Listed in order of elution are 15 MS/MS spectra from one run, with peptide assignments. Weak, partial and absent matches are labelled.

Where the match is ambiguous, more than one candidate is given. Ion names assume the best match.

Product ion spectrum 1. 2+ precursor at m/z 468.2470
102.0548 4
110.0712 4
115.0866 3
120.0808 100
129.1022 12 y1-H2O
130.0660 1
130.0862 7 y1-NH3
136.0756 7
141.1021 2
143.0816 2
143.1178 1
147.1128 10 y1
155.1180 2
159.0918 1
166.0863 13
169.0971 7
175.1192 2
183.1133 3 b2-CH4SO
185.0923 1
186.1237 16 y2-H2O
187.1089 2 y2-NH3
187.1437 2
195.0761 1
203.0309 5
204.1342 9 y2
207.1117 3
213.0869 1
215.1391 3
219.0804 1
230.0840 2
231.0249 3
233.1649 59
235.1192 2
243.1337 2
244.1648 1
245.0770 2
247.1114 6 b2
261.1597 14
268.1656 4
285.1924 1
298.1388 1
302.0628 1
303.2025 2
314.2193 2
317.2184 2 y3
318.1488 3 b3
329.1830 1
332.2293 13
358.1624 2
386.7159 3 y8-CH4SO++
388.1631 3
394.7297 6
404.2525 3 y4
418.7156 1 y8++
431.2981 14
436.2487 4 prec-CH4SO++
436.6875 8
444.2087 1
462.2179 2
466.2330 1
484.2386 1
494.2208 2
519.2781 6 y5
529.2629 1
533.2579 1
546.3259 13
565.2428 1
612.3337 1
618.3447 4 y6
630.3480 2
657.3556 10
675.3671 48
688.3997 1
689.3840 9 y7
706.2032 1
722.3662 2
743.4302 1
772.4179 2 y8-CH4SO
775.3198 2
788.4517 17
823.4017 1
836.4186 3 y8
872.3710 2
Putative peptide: VM[Oxidation]AVN[Deamidated]SIGK, fairly high, 90%
PTMs: oxidation on M2 and deamidation on N5; Elemental formula: C39H70N10O14S; Calculated mass: 934.4794 Da; Organism: Homo sapiens

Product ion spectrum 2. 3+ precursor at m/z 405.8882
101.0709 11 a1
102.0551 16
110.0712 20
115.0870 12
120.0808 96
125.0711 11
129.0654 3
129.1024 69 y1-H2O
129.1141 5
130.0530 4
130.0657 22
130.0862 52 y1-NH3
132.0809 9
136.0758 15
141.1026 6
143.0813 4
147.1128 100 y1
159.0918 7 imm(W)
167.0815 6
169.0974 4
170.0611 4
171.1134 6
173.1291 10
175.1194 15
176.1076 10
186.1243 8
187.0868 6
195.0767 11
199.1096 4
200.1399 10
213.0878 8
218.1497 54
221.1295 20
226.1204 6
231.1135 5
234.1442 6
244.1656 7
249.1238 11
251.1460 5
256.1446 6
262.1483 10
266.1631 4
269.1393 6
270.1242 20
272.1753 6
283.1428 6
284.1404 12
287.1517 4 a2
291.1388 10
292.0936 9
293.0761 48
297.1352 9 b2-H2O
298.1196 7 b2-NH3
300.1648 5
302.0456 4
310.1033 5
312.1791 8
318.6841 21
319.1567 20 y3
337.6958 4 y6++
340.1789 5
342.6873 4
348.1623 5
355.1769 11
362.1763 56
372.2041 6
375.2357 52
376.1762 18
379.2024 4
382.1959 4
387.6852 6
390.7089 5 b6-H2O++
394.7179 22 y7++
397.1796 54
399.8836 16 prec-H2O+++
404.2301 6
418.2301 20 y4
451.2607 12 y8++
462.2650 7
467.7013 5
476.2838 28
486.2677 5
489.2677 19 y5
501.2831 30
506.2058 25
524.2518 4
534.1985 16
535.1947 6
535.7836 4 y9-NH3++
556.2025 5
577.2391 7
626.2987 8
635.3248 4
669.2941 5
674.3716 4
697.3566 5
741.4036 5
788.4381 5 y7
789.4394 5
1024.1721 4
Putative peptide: QWINK[Carbamidomethyl]AVGDK, medium, 75%

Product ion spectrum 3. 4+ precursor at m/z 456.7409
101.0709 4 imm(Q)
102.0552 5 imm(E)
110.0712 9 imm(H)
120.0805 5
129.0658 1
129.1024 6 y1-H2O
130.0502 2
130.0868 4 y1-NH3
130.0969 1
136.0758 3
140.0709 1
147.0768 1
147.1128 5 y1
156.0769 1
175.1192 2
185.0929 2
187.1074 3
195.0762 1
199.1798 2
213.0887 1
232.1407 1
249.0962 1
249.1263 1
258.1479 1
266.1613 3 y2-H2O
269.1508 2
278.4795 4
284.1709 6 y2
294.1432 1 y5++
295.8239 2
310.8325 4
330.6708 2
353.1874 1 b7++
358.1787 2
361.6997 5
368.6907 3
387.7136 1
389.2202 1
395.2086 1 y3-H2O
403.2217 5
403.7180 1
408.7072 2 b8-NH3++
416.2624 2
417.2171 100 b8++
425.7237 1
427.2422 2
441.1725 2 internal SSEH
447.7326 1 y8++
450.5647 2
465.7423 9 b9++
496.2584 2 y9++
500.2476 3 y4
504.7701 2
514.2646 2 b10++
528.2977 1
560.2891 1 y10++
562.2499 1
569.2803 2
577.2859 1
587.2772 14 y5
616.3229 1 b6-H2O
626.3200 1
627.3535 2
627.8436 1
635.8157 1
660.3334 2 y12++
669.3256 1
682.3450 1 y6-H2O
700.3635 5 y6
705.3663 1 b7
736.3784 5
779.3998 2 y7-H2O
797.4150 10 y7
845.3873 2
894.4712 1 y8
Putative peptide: PPGRPEAQPPPLSSEHK, high, 99%
PTMs: none; Elemental formula: C80H126N24O25; Calculated mass: 1822.9326 Da; Organism: Homo sapiens

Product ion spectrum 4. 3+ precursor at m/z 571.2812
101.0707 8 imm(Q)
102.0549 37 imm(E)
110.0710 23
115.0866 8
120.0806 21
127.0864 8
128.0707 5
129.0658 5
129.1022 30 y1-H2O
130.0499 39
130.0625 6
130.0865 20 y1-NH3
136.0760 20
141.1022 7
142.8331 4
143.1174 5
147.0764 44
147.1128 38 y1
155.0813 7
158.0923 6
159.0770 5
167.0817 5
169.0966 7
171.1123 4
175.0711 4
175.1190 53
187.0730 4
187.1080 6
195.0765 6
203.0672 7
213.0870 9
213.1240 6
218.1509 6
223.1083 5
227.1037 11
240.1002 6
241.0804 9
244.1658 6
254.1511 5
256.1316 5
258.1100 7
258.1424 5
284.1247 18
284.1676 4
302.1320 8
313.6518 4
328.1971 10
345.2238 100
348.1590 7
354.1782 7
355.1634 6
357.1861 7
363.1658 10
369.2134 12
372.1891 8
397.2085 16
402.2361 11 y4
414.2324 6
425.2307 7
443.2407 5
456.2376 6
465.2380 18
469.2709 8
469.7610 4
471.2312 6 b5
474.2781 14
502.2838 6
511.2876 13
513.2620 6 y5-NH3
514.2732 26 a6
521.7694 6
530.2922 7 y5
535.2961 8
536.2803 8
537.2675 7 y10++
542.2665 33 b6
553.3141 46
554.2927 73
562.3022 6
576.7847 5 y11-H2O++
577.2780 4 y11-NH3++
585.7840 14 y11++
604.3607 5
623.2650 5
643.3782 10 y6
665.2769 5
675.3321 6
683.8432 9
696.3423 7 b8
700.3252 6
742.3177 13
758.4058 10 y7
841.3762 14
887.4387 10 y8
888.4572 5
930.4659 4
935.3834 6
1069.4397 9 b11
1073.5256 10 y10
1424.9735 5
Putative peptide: RGEAGAPGEEDIQGPTK, high, 99%
PTMs: none; Elemental formula: C70H114N22O28; Calculated mass: 1710.8173 Da; Organism: Homo sapiens

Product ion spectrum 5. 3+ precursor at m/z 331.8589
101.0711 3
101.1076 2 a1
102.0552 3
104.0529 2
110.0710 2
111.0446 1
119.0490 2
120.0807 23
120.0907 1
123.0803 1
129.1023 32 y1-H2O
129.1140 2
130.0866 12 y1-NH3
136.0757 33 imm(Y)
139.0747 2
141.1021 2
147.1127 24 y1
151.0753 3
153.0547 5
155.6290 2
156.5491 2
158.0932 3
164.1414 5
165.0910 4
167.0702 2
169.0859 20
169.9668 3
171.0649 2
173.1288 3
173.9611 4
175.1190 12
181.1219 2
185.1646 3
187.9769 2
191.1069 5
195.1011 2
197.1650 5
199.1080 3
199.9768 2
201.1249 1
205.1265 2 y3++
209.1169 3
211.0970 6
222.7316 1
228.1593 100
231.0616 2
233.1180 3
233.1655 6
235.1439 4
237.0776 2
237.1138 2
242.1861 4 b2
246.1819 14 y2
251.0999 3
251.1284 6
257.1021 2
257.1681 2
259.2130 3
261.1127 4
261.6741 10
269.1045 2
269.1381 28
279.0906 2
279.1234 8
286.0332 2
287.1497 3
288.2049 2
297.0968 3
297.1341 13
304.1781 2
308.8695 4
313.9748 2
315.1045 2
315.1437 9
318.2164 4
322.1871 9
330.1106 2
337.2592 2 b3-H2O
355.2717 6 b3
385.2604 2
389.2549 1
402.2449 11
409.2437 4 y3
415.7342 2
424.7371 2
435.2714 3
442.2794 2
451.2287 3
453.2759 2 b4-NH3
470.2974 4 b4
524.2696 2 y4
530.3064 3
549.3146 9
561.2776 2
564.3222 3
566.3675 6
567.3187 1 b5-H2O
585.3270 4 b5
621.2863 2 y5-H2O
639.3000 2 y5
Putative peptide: KLIN[Deamidated]DYVK, high, 99%
PTMs: deamidation on N4; Elemental formula: C46H76N10O14; Calculated mass: 992.5542 Da; Organism: Homo sapiens

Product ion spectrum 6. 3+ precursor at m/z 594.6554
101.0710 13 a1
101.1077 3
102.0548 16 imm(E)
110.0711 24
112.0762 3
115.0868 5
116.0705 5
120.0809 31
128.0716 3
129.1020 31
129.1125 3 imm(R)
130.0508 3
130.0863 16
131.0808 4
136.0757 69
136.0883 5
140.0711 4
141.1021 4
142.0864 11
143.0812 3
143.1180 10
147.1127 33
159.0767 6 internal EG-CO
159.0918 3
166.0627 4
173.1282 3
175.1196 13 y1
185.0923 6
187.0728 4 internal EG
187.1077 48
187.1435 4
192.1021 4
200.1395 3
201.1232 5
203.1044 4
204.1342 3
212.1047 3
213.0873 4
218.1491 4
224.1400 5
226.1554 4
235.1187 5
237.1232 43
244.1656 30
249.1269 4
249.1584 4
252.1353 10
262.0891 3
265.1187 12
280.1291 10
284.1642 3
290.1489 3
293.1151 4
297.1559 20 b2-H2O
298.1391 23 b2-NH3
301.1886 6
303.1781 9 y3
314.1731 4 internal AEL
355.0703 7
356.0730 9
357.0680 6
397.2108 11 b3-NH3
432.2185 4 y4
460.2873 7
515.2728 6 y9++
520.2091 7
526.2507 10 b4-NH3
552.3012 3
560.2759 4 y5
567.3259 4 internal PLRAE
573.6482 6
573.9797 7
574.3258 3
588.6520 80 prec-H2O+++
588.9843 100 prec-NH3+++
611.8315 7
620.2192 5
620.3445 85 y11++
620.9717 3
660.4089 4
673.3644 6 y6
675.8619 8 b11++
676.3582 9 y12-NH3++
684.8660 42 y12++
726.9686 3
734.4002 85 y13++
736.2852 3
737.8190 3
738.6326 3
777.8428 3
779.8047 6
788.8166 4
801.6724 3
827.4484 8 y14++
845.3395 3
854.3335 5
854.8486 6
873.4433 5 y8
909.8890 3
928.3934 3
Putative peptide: QK[Carboxymethyl]VEPLRAELQEGAR, medium, 75%

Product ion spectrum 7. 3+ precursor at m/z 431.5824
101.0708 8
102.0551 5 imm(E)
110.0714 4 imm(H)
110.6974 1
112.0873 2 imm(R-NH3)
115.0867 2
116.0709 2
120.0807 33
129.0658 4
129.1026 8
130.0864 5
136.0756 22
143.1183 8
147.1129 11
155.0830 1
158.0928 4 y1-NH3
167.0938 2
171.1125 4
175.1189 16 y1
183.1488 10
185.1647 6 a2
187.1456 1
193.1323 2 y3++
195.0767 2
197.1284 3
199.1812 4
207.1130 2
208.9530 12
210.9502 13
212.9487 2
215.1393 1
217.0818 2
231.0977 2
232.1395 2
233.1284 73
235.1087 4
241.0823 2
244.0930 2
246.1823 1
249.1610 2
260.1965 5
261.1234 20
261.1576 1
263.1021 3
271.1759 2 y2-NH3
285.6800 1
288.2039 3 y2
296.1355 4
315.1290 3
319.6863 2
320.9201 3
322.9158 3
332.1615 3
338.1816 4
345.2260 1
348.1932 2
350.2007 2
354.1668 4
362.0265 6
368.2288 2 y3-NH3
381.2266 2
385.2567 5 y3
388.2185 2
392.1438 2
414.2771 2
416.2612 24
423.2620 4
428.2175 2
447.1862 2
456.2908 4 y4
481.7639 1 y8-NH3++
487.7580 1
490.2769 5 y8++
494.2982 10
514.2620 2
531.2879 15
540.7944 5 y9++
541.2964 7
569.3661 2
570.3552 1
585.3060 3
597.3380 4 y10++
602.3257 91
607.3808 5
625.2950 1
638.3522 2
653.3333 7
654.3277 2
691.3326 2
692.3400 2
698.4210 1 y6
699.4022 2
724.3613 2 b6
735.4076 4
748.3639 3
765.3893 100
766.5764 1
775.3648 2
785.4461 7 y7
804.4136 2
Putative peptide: VLTH[Carbamidomethyl]SELAPLR, low, 40%

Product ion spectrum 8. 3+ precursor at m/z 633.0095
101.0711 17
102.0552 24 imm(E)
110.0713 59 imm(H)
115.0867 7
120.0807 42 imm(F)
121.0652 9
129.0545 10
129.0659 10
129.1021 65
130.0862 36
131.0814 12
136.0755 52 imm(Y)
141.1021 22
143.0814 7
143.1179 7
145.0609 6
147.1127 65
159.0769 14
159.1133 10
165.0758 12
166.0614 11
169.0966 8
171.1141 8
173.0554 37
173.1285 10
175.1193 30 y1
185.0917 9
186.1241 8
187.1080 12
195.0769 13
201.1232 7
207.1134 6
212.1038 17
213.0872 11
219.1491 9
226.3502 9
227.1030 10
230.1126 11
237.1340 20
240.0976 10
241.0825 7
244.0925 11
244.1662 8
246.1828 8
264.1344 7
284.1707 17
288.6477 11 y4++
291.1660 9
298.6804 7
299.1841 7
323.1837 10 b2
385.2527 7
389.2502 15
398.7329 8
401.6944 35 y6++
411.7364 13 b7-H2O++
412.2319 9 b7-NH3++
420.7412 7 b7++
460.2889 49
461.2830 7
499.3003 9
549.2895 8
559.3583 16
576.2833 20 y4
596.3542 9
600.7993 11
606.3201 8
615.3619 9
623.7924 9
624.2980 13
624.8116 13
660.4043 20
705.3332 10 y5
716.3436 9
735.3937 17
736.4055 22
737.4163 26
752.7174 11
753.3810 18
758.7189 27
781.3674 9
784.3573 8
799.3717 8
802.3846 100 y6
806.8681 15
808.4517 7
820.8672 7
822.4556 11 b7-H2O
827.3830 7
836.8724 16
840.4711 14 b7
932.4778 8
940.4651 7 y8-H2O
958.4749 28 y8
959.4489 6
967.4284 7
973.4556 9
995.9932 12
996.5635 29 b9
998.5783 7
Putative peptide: KH[Carbamidomethyl]VLFGTVGVPEHTYR, low, 40%; or K[Carbamidomethyl]HVLFGTVGVPEHTYR, very low, 30%

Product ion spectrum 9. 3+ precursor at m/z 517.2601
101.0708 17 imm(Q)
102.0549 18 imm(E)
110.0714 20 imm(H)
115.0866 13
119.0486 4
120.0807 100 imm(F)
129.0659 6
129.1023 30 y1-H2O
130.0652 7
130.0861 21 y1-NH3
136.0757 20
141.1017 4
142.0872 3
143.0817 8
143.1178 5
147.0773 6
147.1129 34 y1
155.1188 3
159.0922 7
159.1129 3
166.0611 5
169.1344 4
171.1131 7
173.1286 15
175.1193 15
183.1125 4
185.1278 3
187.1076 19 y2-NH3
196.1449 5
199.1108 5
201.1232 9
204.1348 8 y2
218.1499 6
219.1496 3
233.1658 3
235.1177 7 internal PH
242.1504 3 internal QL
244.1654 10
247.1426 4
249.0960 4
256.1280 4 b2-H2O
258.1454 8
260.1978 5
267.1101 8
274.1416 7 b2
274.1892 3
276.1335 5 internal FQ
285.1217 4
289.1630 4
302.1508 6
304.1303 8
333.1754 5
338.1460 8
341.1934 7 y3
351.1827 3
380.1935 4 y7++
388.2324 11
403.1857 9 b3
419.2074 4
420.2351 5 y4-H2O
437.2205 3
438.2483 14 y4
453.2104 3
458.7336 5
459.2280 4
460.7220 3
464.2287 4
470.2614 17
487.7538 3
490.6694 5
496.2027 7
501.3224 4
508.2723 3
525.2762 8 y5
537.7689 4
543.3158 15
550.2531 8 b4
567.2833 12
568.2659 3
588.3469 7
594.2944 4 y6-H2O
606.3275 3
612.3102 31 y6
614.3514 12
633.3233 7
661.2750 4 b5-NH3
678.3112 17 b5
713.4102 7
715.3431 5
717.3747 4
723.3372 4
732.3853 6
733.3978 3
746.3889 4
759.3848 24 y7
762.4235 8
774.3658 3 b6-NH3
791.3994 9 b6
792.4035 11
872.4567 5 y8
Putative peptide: SK[Carboxymethyl]EFQLFSSPHGK, medium, 70%

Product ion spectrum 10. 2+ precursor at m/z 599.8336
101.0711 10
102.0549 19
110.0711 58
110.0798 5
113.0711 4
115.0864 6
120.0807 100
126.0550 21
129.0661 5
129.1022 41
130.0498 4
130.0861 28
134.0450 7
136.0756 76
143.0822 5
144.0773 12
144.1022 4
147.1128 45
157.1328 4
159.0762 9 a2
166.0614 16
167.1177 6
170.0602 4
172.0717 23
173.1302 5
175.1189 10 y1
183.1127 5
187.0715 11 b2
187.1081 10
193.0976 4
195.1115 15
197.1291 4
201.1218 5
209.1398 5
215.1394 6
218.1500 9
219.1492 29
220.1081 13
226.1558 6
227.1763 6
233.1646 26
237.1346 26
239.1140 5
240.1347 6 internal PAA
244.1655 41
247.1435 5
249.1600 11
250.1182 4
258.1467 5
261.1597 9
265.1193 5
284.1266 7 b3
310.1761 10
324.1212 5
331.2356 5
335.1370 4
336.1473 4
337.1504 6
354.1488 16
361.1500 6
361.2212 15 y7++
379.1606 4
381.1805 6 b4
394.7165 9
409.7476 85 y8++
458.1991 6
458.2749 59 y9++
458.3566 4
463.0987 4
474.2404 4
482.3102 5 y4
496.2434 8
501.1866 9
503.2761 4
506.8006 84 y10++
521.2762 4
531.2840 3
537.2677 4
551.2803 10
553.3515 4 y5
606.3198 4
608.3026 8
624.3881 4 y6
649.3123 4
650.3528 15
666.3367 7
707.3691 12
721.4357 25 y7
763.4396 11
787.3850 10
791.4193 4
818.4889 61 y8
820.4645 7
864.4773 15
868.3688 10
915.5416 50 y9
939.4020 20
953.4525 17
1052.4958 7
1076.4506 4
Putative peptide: DAPPPPAAPLPR, high, 99%
PTMs: none; Elemental formula: C55H87N15O15; Calculated mass: 1197.6506 Da; Organism: Homo sapiens

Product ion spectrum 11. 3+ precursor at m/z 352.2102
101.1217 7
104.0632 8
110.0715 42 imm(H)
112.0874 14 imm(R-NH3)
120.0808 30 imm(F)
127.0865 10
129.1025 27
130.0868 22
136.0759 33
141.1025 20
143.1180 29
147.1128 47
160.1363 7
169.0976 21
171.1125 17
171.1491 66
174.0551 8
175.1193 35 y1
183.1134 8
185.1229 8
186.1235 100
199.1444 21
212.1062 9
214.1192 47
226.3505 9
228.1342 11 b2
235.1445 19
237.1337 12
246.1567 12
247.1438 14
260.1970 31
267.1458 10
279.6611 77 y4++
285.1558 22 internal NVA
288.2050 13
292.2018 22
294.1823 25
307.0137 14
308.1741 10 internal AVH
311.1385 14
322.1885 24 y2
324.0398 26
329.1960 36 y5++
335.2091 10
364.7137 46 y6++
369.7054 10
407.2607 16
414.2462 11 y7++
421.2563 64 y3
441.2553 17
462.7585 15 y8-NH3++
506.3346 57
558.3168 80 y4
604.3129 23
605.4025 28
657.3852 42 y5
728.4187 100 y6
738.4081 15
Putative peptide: INVAVHVFR, high, 99%
PTMs: none; Elemental formula: C49H79N15O11; Calculated mass: 1053.6083 Da; Organism: Homo sapiens

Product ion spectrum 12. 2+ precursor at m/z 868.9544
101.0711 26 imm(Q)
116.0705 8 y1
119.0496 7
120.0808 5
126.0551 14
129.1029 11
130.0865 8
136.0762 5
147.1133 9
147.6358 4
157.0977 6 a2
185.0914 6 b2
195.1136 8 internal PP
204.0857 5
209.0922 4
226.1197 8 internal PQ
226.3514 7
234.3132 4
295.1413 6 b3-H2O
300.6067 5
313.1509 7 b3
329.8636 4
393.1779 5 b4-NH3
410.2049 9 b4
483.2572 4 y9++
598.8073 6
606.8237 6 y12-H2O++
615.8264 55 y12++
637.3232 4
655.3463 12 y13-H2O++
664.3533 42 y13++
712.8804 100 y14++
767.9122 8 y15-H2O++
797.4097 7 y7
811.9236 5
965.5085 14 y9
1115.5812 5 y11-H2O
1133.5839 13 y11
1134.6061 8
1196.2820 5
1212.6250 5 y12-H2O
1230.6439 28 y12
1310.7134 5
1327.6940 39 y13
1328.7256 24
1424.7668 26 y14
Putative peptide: SPQPPPPAPAPARDELP, high, 99%
PTMs: none; Elemental formula: C78H121N21O24; Calculated mass: 1735.8893 Da; Organism: Homo sapiens

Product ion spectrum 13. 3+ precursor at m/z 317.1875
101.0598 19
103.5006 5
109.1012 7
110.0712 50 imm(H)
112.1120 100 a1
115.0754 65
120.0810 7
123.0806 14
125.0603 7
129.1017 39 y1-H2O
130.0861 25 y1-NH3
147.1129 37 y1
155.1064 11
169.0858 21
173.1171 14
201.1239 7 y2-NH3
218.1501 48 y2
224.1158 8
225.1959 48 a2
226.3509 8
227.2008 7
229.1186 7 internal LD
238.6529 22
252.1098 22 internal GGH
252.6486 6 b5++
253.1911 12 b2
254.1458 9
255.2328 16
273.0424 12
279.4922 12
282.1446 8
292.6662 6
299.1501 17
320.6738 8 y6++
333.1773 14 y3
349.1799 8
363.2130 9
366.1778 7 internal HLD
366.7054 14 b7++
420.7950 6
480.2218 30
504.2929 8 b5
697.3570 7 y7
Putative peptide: [Delta:H(2)C(2)]-ILGGHLDAK, fairly high, 85%
PTMs: an acetaldehyde adduct on the N-terminus; Calculated mass: 948.5393 Da

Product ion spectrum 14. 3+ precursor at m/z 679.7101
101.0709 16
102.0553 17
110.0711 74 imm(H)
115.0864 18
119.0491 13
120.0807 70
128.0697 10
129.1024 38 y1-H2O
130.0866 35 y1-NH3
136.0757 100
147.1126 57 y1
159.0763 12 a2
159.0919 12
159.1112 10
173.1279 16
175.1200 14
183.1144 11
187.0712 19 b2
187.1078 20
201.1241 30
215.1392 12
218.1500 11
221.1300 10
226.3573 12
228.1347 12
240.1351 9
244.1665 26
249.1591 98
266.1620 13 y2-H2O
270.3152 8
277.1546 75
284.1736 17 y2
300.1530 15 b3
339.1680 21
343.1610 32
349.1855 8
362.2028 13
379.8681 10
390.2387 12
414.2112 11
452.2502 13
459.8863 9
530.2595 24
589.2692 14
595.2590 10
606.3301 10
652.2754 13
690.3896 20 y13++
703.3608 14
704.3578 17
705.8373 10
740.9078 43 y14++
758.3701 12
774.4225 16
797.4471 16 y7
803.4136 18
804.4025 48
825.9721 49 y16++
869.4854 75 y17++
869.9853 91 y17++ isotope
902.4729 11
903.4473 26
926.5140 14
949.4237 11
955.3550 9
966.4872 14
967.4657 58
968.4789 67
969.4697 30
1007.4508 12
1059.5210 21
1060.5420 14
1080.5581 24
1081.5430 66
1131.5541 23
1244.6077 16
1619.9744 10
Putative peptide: ADLSGITGARNLAVSQ[Deamidated]VVHK, low, 45%; or ADLSGITGARN[Deamidated]LAVSQVVHK, low, 40%
Organism: Homo sapiens

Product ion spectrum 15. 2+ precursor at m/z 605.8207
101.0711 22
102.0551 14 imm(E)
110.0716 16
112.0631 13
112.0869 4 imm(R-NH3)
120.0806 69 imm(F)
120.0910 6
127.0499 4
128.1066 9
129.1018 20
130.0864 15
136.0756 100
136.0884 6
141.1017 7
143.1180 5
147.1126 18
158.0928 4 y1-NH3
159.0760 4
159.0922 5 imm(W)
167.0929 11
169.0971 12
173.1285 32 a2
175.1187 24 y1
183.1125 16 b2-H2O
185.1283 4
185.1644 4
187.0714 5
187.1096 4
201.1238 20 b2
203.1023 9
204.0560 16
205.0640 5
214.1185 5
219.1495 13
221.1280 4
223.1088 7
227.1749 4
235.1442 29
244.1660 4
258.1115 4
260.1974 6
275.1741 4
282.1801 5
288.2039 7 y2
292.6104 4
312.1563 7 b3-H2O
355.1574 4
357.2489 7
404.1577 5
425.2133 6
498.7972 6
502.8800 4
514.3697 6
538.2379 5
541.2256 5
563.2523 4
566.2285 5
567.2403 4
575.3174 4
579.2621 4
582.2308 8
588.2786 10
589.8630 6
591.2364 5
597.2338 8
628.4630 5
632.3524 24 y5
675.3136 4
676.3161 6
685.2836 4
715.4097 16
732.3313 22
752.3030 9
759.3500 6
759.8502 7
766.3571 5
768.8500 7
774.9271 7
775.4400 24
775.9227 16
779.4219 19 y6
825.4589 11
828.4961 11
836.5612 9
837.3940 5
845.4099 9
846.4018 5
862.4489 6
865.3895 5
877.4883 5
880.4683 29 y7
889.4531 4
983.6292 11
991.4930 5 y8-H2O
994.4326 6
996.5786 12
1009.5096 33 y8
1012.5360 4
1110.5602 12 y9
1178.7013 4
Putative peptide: VTETFGTWIR isolated at M+1, high, 99%
PTMs: none; Elemental formula: C56H84N14O16; Calculated mass: 1208.6190 Da; Organism: Homo sapiens

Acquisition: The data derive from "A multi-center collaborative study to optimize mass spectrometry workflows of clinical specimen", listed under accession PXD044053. The sample derives from Homo sapiens. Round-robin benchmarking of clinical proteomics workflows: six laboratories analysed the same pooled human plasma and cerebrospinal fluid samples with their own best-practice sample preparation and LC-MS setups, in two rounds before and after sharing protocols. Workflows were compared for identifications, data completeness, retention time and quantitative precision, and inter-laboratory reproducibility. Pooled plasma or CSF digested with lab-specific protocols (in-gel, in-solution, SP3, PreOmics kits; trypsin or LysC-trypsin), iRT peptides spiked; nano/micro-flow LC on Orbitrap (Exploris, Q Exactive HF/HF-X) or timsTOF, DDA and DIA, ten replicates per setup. Proteolysis was carried out with trypsin. Peptides were fragmented with HCD.